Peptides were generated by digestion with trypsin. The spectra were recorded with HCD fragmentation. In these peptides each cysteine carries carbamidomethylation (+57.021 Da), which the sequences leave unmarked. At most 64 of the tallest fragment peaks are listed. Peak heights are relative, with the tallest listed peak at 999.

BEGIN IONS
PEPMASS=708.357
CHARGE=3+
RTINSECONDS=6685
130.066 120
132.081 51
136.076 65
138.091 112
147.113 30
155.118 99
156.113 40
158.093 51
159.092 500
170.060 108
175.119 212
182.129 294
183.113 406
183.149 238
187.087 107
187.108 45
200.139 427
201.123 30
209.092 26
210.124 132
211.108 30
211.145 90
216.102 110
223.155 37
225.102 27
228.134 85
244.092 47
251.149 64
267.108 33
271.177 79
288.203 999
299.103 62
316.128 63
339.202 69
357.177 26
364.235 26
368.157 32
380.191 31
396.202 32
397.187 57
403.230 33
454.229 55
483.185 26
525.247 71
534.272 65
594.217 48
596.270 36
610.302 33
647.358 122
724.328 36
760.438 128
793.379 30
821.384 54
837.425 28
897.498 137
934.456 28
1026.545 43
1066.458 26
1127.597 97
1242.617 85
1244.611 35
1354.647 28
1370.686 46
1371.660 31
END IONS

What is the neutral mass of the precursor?
Taking the proton mass 1.00728 off the m/z and then multiplying by 3 gives 2122.049 Da.

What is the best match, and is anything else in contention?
{"QVWEPLQDTEHLIMDLR": "very strong, 99%"}

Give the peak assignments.
288.203  y2
159.092  Imm-W
200.139  a2
183.149  internal-PL-CO
175.119  y1
897.498  y7
210.124  b2-H2O
760.438  y6
647.358  y5
1127.597  y9
211.145  internal-PL
228.134  b2
1242.617  y10
271.177  y2-NH3
525.247  b4-H2O
339.202  internal-PLQ
534.272  y4
251.149  internal-HL
316.128  internal-WE
397.187  b3-NH3
454.229  internal-PLQD
158.093  y1-NH3
244.092  internal-QD
1370.686  y11
1026.545  y8
223.155  internal-HL-CO
403.230  y3
267.108  internal-EH
368.157  internal-TEH
396.202  b3-H2O
380.191  internal-EHL
211.108  b2-NH3
483.185  internal-DTEH
357.177  internal-LQD
364.235  internal-HLI

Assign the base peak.
The peak at m/z 288.203 belongs to y2, i.e. the last 2 residues (LR), charge 1+.